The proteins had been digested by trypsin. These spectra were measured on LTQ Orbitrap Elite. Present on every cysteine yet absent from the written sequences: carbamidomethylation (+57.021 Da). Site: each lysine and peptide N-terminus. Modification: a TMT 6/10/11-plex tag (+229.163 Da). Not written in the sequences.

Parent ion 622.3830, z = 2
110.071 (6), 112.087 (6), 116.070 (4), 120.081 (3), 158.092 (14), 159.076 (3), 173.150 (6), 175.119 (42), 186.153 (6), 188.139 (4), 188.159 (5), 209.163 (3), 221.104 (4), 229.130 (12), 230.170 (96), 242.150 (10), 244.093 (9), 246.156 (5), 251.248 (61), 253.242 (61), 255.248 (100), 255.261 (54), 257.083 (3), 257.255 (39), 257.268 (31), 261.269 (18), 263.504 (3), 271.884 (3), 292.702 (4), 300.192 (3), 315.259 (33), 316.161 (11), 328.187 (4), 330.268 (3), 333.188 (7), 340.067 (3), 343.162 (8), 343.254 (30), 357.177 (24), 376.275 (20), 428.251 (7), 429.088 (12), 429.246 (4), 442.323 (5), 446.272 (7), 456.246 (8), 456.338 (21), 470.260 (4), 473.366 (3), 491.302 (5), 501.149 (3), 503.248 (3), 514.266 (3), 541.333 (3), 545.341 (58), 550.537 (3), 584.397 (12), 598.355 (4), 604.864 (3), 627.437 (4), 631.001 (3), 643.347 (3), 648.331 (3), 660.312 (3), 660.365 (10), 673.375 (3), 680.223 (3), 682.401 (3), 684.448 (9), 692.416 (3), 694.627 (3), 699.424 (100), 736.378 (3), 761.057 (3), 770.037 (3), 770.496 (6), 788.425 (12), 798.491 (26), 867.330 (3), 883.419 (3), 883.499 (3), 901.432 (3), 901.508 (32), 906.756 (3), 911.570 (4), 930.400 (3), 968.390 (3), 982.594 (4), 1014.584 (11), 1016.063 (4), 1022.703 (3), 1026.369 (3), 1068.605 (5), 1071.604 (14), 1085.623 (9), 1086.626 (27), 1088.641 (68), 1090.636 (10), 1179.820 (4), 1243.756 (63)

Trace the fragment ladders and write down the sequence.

Precursor m/z 622.3830, charge 2+, neutral mass 1242.751 Da.

With water plus a proton (19.018) as the starting point, the y ladder from the C-terminus reads:
y1 175.119: +156.101 = R
y2 246.156: +71.037 = A
y3 333.188: +87.032 = S
y4 446.272: +113.084 = L/I
y5 545.341: +99.069 = V
y6 660.365: +115.024 = D
y7 788.425: +128.060 = Q
y8 901.508: +113.083 = L/I
From the final y ion to the whole peptide (MH+): 342.25 = L/I with the terminal +229.16

The b-ion series, read from the N-terminus, with a start of 1.007 (one proton):
b1 343.254: +342.247 = L/I with the terminal +229.16
b2 456.338: +113.084 = L/I
b3 584.397: +128.059 = Q
b4 699.424: +115.027 = D
b5 798.491: +99.067 = V
b6 911.570: +113.079 = L/I
What remains between the final b ion and the whole peptide (MH+, less water)? 314.18 = a gap of unknown composition

The spectrum matches ILQDVLSAR, whose calculated mass is 1242.750 Da. The masses do not tell L from I, so that choice is not read from the ladders.

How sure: very strong
Interpreted peaks: 699.424: b4; 230.170: tag ion; 1243.756: parent; 545.341: y5; 175.119: y1; 315.259: a1; 901.508: y8; 343.254: b1; 798.491: b5; 357.177: internal-LQD; 456.338: b2; 158.092: y1-NH3; 229.130: y2-NH3; 584.397: b3; 788.425: y7; 316.161: y3-NH3; 660.365: y6; 456.246: internal-LQDV; 343.162: internal-QDV; 446.272: y4; 333.188: y3; 112.087: Imm-R-NH3; 770.496: a5; 246.156: y2; 328.187: internal-DVL; 911.570: b6; 429.246: y4-NH3; 883.499: y8-H2O; 643.347: y6-NH3; 682.401: b4-NH3; 300.192: internal-VLS